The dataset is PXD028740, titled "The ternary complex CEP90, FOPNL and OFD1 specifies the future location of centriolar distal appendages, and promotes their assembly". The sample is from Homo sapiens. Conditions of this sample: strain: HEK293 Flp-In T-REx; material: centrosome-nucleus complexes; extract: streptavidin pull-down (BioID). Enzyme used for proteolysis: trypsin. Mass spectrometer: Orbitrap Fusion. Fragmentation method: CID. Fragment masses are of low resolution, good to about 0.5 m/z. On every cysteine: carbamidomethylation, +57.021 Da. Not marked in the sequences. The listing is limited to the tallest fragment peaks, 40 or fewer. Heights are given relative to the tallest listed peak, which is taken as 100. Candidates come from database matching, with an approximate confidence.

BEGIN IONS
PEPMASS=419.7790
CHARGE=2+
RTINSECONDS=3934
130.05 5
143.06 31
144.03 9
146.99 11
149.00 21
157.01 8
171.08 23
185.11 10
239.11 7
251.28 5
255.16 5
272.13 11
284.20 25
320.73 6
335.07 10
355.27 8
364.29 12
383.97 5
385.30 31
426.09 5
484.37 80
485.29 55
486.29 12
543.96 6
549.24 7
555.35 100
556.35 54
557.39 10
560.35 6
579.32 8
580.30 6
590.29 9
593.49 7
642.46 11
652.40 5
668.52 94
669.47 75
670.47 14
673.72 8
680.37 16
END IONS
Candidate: AVLAVLPR (confidence 99%)
Mods: none
Chemical formula: C39H71N11O9
Precursor error: -0.2 ppm
Matched intensity: 50%
Bonds covered: 5 of 7
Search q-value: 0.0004
From protein: Probable rRNA-processing protein EBP2 (EBNA1BP2, Q99848)
Residues: 115-122
Precursor neutral mass: 837.543 Da
Termini: one end was not made by the enzyme
Ions assigned:
a2	143.06
b2	171.08
y2-NH3	255.16
y2	272.13
b3	284.20
y6++	335.07
b4	355.27
y3	385.30
y4	484.37
y5	555.35
y6	668.52